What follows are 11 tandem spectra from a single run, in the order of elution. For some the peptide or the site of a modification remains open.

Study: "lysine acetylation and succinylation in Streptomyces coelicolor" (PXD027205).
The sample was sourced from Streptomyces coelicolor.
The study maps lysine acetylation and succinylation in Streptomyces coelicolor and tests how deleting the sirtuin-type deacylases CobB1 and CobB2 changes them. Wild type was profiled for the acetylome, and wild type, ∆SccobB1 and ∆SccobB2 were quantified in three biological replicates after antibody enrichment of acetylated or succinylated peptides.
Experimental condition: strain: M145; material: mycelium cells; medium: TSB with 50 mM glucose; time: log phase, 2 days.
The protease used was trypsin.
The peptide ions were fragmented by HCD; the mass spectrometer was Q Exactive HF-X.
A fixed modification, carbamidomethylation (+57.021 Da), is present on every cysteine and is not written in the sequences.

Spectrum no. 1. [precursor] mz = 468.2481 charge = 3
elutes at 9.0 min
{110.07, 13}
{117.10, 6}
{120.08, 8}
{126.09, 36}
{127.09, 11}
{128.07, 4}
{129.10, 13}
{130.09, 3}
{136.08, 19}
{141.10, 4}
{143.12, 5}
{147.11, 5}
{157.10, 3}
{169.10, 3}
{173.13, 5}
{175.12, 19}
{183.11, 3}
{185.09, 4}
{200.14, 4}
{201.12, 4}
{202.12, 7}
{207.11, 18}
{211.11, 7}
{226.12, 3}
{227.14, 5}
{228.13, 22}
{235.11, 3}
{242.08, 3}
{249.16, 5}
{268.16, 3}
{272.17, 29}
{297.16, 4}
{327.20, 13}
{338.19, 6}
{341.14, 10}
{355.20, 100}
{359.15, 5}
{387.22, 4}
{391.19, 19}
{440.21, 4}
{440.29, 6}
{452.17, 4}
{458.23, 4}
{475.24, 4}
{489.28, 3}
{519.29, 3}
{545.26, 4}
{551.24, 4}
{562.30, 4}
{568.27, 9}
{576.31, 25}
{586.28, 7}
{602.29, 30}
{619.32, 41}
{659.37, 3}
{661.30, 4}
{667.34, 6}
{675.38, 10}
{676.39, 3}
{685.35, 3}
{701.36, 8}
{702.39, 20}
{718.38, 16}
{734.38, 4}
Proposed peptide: VQVDGSVVGK[Carbamyl]SER - 90%
Chemical formula: C57H99N19O22
Observed mass: 1401.722 Da
Residues the ladder does not order: V1-Q2, D4-S6, S11-E12
Labelled peaks: 619.32: y5; 602.29: y5-NH3; 228.13: b2; 175.12: y1; 391.19: y3; 718.38: y6; 327.20: b3; 568.27: b6-H2O; 701.36: y6-NH3; 586.28: b6; 211.11: b2-NH3; 667.34: b7-H2O; 359.15: VDGS internal; 200.14: a2; 562.30: y4; 685.35: b7

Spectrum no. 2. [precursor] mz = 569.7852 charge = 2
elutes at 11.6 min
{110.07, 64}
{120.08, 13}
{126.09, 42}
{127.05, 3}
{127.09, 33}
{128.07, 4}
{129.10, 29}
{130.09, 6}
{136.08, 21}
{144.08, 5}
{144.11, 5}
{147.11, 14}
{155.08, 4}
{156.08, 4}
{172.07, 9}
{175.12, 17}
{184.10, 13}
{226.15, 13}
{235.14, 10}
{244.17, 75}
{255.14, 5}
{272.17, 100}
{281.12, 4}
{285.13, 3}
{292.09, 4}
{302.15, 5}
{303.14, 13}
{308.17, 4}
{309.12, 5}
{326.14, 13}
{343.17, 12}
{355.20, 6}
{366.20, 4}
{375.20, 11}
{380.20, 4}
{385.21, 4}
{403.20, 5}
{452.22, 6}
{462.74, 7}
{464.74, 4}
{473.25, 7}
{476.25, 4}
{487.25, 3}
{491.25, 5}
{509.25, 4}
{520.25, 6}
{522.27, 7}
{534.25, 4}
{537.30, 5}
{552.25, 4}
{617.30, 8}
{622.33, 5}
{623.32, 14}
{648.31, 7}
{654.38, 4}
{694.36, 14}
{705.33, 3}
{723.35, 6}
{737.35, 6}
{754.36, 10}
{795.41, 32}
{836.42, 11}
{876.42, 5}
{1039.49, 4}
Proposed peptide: VDK[Acetyl]HSNLHF - 95%
Chemical formula: C51H75N15O15
Observed mass: 1137.556 Da
Residues the ladder does not order: S5-N6
Labelled peaks: 110.07: immonium H; 126.09: immonium K(ac)-NH3; 303.14: y2; 120.08: immonium F; 836.42: b7; 754.36: y6; 617.30: y5; 462.74: y7 2+; 522.27: b4; 452.22: HSNL internal; 723.35: b6; 520.25: y8 2+; 385.21: b3; 509.25: K[Acetyl]HSN internal; 1039.49: y8; 487.25: b8 2+; 285.13: y2-H2O; 705.33: b6-H2O

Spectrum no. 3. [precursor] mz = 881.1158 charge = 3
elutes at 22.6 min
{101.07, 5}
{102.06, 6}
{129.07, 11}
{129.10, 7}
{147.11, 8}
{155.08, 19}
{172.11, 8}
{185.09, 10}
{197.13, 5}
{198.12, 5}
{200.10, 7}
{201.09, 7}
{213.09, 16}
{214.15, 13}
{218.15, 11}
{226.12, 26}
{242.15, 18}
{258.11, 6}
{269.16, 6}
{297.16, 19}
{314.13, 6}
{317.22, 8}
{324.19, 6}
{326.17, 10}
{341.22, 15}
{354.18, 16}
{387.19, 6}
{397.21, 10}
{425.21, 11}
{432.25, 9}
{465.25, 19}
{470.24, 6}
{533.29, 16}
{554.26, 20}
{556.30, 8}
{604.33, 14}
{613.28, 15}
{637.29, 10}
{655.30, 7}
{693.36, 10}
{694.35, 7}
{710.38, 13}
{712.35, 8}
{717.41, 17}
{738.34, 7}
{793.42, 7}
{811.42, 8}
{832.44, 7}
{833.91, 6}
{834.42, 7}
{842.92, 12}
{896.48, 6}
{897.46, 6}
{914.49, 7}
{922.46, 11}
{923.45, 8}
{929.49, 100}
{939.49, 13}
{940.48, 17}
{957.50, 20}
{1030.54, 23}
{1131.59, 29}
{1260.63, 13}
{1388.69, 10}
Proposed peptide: QLVTNK[Carbamyl]TEPGAAGAETTPDLATDVAK - 90%
Chemical formula: C111H185N31O43
Observed mass: 2640.326 Da
Residues the ladder does not order: Q1-L2, T4-E8, P9-A12, G13-A14
Labelled peaks: 929.49: y9; 1131.59: y11; 226.12: PGA internal; 1030.54: y10; 957.50: b8; 465.25: y9 2+; 297.16: PGAA internal; 155.08: PG internal; 242.15: b2; 717.41: y7; 940.48: b8-NH3; 213.09: PD internal; 533.29: y5; 354.18: PGAAG internal; 613.28: PDLATD internal; 341.22: b3; 604.33: y6; 939.49: b8-H2O; 214.15: a2; 1260.63: y12; 710.38: b6-NH3; 842.92: y18 2+; 218.15: y2; 129.07: GA internal; 185.09: PD-CO internal; 1388.69: y14; 432.25: y4; 147.11: y1; 811.42: b7-NH3; 317.22: y3; 832.44: y8; 834.42: y18-H2O 2+ 13C; 129.10: y1-H2O; 200.10: GAA internal; 201.09: AE internal; 102.06: immonium E; 324.19: b3-NH3; 258.11: GAE internal; 833.91: y18-H2O 2+; 314.13: TPD internal; 101.07: a1

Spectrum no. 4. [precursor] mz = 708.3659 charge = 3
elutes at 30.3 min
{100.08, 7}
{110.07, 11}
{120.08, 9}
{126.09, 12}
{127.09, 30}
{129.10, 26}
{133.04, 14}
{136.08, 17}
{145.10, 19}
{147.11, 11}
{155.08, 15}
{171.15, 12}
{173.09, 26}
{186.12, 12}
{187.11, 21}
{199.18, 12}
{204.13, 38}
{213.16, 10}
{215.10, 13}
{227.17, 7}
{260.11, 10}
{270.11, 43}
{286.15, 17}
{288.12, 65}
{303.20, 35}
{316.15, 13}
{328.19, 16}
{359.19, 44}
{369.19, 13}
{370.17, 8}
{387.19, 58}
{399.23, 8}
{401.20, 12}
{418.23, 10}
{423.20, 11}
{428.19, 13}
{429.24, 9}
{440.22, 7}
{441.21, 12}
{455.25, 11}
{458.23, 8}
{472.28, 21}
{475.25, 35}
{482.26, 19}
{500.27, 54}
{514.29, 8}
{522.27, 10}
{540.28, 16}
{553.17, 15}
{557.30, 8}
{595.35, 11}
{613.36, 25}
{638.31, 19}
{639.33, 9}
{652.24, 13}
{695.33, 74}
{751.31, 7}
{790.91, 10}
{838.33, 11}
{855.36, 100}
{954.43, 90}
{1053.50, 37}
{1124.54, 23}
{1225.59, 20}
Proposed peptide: not identified
Observed mass: 2122.076 Da

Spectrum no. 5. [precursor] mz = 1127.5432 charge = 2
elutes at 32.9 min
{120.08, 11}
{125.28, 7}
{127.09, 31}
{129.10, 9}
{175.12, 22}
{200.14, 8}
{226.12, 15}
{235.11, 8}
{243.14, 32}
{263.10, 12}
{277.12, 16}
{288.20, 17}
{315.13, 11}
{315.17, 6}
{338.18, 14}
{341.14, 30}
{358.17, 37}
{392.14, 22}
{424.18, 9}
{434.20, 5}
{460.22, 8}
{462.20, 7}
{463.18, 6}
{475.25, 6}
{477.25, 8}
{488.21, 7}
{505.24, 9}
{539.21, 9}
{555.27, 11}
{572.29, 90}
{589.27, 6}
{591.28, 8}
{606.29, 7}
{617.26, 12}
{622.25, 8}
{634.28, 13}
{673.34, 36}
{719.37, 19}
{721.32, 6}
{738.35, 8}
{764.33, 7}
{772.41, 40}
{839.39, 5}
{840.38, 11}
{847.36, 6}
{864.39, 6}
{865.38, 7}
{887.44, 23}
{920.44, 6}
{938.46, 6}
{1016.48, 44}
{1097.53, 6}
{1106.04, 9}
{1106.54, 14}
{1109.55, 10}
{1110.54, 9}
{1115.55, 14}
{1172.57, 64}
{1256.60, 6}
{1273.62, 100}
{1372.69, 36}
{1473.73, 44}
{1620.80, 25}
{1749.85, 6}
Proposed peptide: AK[Carbamyl]DFEFTVTGVEDVTPHYR - 85%; alternatively something unlisted - 15%
Chemical formula: C101H148N26O33
Observed mass: 2253.072 Da
Residues the ladder does not order: A1-K2, P16-H17
Labelled peaks: 1273.62: y11; 572.29: y4; 1172.57: y10; 1473.73: y13; 1016.48: y8; 772.41: y6; 358.17: b3; 1372.69: y12; 673.34: y5; 243.14: b2; 341.14: b3-NH3; 1620.80: y14; 887.44: y7; 392.14: DFE internal; 175.12: y1; 277.12: FE internal; 226.12: b2-NH3; 338.18: y2; 1115.55: y9; 634.28: b5; 617.26: b5-NH3; 263.10: DF internal; 120.08: immonium F; 555.27: y4-NH3; 505.24: b4; 539.21: DFEF internal; 424.18: FEF internal; 477.25: a4; 235.11: DF-CO internal; 488.21: b4-NH3; 865.38: b7-NH3; 606.29: a5; 1749.85: y15; 864.39: b7-H2O; 1097.53: y9-H2O; 1256.60: y11-NH3

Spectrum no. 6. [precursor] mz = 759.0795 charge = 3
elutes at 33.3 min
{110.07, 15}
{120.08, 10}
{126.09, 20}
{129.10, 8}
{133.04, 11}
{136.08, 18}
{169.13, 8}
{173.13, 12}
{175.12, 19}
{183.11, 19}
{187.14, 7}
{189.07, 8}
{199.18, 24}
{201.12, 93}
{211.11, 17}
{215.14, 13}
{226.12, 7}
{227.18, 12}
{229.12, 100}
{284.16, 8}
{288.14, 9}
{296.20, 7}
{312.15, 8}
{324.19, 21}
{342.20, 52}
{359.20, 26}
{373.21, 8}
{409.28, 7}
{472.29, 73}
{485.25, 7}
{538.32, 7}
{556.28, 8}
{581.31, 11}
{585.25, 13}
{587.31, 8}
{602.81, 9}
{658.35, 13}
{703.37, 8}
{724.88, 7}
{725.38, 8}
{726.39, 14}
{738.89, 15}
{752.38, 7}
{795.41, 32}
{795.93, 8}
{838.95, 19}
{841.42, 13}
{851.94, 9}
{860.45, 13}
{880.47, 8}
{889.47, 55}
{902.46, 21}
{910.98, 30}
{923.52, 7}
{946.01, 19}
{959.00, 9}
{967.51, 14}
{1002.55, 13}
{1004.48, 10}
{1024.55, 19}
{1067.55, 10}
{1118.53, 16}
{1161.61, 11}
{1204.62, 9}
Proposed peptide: no reliable match
Observed mass: 2274.217 Da

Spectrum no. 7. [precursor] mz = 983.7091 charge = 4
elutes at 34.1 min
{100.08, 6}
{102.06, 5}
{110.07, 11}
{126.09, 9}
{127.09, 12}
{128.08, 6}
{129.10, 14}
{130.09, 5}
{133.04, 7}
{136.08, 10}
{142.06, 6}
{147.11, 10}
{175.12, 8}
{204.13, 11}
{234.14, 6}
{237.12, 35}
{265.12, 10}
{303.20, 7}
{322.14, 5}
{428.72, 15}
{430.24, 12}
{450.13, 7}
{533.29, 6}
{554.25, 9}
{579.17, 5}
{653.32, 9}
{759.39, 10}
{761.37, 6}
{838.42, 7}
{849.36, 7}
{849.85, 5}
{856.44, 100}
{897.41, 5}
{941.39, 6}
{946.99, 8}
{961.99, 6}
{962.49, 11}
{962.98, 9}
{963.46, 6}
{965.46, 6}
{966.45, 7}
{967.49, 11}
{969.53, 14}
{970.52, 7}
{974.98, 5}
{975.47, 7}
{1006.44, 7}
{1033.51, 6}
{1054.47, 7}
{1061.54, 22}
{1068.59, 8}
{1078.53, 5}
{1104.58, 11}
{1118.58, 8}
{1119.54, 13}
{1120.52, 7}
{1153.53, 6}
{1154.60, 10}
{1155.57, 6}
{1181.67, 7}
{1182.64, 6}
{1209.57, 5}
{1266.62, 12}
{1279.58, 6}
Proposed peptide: TYGK[Carbamyl]TSHGMICSSDELGMGDDGTHGIIVLPPETEVGK - 35%; alternatively something unlisted - 65%
Observed mass: 3930.807 Da
Labelled peaks: 856.44: y8; 237.12: a2; 1061.54: y21 2+; 428.72: y8 2+; 129.10: y1-H2O; 969.53: y9; 1119.54: b10; 204.13: y2; 110.07: immonium H; 967.49: y19 2+; 147.11: y1; 136.08: immonium Y; 759.39: y7; 265.12: b2; 653.32: PPETEV internal; 554.25: PPETE internal; 1068.59: y10; 303.20: y3; 1181.67: y11; 849.36: b15 2+; 1006.44: b9; 838.42: y8-H2O; 133.04: immonium C(cam); 450.13: CSSD internal; 1279.58: b11; 533.29: y5; 102.06: immonium E; 322.14: b3; 130.09: y1-NH3

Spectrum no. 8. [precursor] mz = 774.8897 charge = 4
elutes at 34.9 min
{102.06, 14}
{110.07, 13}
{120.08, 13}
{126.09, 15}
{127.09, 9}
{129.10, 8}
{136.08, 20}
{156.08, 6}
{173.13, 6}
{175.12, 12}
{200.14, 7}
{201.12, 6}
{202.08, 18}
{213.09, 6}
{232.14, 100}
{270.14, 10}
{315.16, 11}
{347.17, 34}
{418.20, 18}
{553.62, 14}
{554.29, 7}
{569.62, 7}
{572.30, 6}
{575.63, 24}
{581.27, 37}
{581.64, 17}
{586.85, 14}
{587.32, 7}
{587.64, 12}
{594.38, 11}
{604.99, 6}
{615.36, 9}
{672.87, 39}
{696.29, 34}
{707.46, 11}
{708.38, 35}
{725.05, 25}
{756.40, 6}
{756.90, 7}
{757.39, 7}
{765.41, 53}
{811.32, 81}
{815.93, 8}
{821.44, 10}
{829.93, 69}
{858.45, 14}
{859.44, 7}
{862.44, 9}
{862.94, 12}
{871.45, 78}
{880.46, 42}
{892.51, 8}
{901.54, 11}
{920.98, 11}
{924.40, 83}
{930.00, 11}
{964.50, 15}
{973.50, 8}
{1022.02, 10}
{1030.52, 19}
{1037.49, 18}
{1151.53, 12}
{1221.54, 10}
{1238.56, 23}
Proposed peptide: RGPIGLIGHTK[Acetyl]GDANETVSNLLDDYAN[Deamidated]GR - 90%
Chemical formula: C131H210N40O47
Observed mass: 3095.530 Da
Residues the ladder does not order: R1-L6, G8-H9, T10-K11
Labelled peaks: 232.14: y2; 924.40: y8; 811.32: y7; 871.45: b17-H2O 2+; 829.93: b16 2+; 765.41: b15 2+; 880.46: b17 2+; 672.87: b13 2+; 581.27: y5; 708.38: b14 2+; 696.29: y6; 347.17: y3; 725.05: b21 3+; 1238.56: y11; 136.08: immonium Y; 1030.52: b20 2+; 1037.49: y9; 418.20: y4; 202.08: SN internal; 126.09: immonium K(ac)-NH3; 964.50: b19-H2O 2+; 586.85: b11 2+; 553.62: b16 3+; 102.06: immonium E; 110.07: immonium H; 1151.53: y10; 175.12: y1; 315.16: SNL internal; 901.54: b9; 707.46: b7; 930.00: b18 2+; 594.38: b6; 920.98: b18-H2O 2+; 1221.54: y11-NH3; 1022.02: b20-NH3 2+; 615.36: b12 2+; 973.50: b19 2+; 756.90: b15-NH3 2+; 201.12: TV internal; 173.13: TV-CO internal; 756.40: b15-H2O 2+

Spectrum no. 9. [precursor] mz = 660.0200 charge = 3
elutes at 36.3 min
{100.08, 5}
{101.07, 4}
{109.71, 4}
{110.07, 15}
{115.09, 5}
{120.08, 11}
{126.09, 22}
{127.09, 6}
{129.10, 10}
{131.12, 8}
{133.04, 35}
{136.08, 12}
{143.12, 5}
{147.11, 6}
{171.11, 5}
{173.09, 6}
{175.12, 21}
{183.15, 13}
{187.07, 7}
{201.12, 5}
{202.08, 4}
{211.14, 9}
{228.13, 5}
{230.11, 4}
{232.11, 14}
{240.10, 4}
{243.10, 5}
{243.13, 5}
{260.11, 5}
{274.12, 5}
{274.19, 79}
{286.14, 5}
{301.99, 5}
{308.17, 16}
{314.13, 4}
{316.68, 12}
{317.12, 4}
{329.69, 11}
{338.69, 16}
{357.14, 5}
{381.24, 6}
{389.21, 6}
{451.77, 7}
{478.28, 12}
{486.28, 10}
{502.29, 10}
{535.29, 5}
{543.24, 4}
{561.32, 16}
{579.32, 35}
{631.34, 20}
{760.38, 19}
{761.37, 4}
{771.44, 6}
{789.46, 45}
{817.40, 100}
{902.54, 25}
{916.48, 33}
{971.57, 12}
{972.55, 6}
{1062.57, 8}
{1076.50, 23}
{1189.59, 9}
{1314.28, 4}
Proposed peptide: K[Acetyl]HGLTPILCVGEELDVR - 99%
Chemical formula: C86H144N24O27S
Observed mass: 1977.038 Da
Residues the ladder does not order: K1-H2, G3-L4
Labelled peaks: 817.40: y7; 274.19: y2; 789.46: b7; 133.04: immonium C(cam); 579.32: b5; 916.48: y8; 902.54: b8; 1076.50: y9; 126.09: immonium K(ac)-NH3; 175.12: y1; 631.34: y5; 760.38: y6; 338.69: b6 2+; 561.32: b5-H2O; 308.17: b2; 110.07: immonium H; 232.11: CV-CO internal; 183.15: PI-CO internal; 478.28: b4; 329.69: b6-H2O 2+; 502.29: y4; 211.14: PI internal; 1189.59: y10; 1062.57: b9; 187.07: GE internal; 451.77: b8 2+; 771.44: b7-H2O; 389.21: y3; 243.13: EL internal; 274.12: LC internal; 143.12: a1; 260.11: CV internal; 286.14: VGE internal; 171.11: GL internal; 317.12: CVG internal

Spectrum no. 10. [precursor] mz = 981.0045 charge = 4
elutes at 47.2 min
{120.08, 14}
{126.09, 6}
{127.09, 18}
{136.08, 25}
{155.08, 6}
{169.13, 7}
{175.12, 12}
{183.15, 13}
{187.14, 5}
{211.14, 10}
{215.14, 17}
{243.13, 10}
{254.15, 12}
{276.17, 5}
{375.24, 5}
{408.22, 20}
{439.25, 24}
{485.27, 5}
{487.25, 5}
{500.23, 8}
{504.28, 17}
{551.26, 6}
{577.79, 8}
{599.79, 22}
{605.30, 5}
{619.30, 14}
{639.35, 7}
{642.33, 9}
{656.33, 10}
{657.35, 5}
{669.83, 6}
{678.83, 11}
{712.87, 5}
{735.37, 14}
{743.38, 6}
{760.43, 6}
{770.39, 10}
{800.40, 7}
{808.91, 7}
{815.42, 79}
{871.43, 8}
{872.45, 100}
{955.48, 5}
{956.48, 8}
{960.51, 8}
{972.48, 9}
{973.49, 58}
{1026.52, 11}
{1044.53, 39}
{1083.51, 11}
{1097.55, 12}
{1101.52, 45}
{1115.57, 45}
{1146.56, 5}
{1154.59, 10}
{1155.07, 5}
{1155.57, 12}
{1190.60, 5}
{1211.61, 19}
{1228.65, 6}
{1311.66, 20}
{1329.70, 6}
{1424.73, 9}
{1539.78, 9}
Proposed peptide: LEVYHTQTEPIIDYYK[Acetyl]SQGLVATIAATGPVDEVTR isolated at M+1 - 95%
Chemical formula: C176H275N43O58
Observed mass: 3919.989 Da (M+1 peak)
Residues the ladder does not order: L1-E2, V3-H5, Y14-A22, P29-V30
Labelled peaks: 872.45: y8; 815.42: y7; 973.49: y9; 1115.57: y11; 1101.52: b9; 1044.53: y10; 136.08: immonium Y; 439.25: PIID internal; 599.79: b10 2+; 1311.66: b11; 408.22: y7 2+; 127.09: GP-CO internal; 504.28: y4; 215.14: a2; 619.30: y5; 183.15: PI-CO internal; 1097.55: y11-H2O; 254.15: GPV internal; 175.12: y1; 1083.51: b9-H2O; 1026.52: y10-H2O; 770.39: b13 2+; 656.33: b11 2+; 211.14: PI internal; 243.13: b2; 642.33: b5; 1539.78: b13; 972.48: b8; 1424.73: b12; 956.48: y9-NH3; 871.43: b7; 126.09: immonium K(ac)-NH3; 551.26: b9 2+; 1228.65: y12; 743.38: b6; 155.08: GP internal; 1329.70: y13; 276.17: y2; 955.48: y9-H2O; 375.24: y3; 487.25: y9 2+; 712.87: b12 2+

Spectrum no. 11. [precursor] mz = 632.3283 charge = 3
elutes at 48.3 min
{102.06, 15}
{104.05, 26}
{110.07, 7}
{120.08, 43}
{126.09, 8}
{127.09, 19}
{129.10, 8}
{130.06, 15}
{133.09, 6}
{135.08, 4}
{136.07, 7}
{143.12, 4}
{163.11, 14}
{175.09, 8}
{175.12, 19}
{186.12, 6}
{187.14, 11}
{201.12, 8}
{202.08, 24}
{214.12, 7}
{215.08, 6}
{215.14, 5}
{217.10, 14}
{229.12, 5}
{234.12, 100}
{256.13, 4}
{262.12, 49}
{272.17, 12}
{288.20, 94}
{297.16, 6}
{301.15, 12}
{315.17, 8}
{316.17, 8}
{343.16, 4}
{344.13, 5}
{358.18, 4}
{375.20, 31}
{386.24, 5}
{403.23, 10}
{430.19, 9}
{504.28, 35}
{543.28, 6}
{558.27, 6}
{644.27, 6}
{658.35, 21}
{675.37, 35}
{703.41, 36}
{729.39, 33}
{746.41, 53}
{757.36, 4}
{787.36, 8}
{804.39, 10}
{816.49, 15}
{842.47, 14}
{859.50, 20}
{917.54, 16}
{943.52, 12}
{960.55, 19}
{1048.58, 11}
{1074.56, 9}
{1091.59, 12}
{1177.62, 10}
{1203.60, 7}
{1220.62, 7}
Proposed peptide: NFISNVEMTLAK[Carbamyl]TDLR - 90%
Chemical formula: C81H135N23O27S
Observed mass: 1893.963 Da
Residues the ladder does not order: N1-F2, S4-E7
Labelled peaks: 234.12: a2; 288.20: y2; 746.41: y6; 262.12: b2; 120.08: immonium F; 675.37: y5; 504.28: y4; 729.39: y6-NH3; 375.20: b3; 104.05: immonium M; 202.08: SN internal; 658.35: y5-NH3; 859.50: y7; 960.55: y8; 175.12: y1; 102.06: immonium E; 842.47: y7-NH3; 1091.59: y9; 301.15: SNV internal; 943.52: y8-NH3; 187.14: TL-CO internal; 403.23: y3; 804.39: b7; 430.19: SNVE internal; 1074.56: y9-NH3; 315.17: ISN internal; 201.12: IS internal; 787.36: b7-NH3; 214.12: NV internal; 1203.60: y10-NH3; 186.12: NV-CO internal; 558.27: b5-H2O; 297.16: ISN-H2O internal; 215.14: TL internal; 229.12: VE internal; 358.18: b3-NH3; 343.16: NVE internal